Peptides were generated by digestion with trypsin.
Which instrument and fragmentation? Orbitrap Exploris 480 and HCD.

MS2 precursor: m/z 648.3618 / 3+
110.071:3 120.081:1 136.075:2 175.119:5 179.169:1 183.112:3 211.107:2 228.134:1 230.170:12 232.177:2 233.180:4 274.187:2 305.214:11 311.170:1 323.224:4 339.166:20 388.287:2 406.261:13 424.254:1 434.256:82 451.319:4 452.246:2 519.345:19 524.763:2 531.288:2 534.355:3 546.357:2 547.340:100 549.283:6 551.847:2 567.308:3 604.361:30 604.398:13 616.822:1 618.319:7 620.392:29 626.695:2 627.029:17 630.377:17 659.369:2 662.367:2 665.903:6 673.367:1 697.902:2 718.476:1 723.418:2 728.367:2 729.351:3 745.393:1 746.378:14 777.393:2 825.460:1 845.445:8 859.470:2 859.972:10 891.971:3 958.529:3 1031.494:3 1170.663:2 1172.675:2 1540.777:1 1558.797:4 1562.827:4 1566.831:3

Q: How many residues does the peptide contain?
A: It contains 11 residues.

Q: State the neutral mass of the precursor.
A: Using (m/z − 1.00728) × 3, the mass is 1942.064 Da.

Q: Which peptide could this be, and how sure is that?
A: [TMTpro]-EN[Deamidated]LDRDIALM[Oxidation]K[TMTpro], 99%

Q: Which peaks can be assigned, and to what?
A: cleaved tag 305.21, a1 406.26, b1 434.26, y1 451.32, b6++ 524.76, y2-CH4SO 534.36, b2 549.28, b8++ 616.82, precursor-CH4SO+++ 627.03, b3 662.37, y9-CH4SO++ 665.90, b9++ 673.37, y9++ 697.90, y4-CH4SO 718.48, b4 777.39, b6-NH3 1031.49

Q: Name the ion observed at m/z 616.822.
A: m/z 616.822, ion b8++, the first 8 residues (ENLDRDIA), charge 2+.

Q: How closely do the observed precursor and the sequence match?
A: We calculate m/z 648.3636, so the error is -2.8 ppm.

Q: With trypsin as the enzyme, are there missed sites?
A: The number of missed sites is 1: after R5.

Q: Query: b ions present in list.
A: b1, b2, b3, b4, b6, b8 and b9.